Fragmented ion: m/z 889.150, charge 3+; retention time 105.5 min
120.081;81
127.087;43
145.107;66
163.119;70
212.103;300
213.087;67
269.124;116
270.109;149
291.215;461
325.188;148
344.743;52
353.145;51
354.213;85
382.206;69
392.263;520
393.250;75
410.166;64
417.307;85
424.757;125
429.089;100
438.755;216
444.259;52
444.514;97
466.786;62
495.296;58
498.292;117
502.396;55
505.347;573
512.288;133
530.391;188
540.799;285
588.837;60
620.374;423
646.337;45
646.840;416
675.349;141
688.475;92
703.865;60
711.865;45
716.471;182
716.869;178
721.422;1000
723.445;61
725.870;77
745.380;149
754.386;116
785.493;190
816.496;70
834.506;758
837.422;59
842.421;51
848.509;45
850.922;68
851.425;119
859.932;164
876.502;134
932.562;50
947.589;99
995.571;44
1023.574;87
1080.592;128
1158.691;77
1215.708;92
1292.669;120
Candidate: (itraq4)-K(itraq4)IWC(cam)FGPDGTGPNILTDITK(itraq4) (secure)
PTMs: an iTRAQ 4-plex tag on the N-terminus, an iTRAQ 4-plex tag on K1, carbamidomethylation on C4 and an iTRAQ 4-plex tag on K20 | Formula: C113[13C]9H193N28[15N]3O33S | Calculated mass: 2664.4311 Da | Bond coverage: 17 of 19 | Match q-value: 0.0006 | From protein: Elongation factor 2 (EEF2, P13639) | Residues: 648-667 | Observed mass: 2664.428 Da | Stretches of unproven order: P7-D8, P12-N13
Assignments:
ion	m/z
imm F	120.08
PN internal	212.10
PD internal	213.09
GPN internal	269.12
GPD internal	270.11
y1+	291.22
PNI internal	325.19
GPNI internal	382.21
y2+	392.26
b1+	417.31
b4++	438.76
a2+	502.40
y3+	505.35
b5++	512.29
b2+	530.39
b6++	540.80
y4+	620.37
b8++	646.84
b9++	675.35
a3+	688.48
b3+	716.47
b10-H2O++	716.87
y5+	721.42
b10++	725.87
b11-H2O++	745.38
b11++	754.39
y6-H2O+	816.50
y6+	834.51
a4+	848.51
b13-H2O++	850.92
b13-NH3++	851.43
b13++	859.93
b4+	876.50
y7+	947.59
a5+	995.57
b5+	1023.57
b6+	1080.59
y9+	1158.69
y10+	1215.71
b8+	1292.67

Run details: The sample was sourced from Homo sapiens. Recorded for this sample: strain: HCT116; material: cells; health: colorectal cancer; itraq mix: metastatic clone (116, 117) vs non-metastatic parent clone (114, 115). Enzymatic digestion was performed using trypsin. Source instrument: LTQ Orbitrap Velos.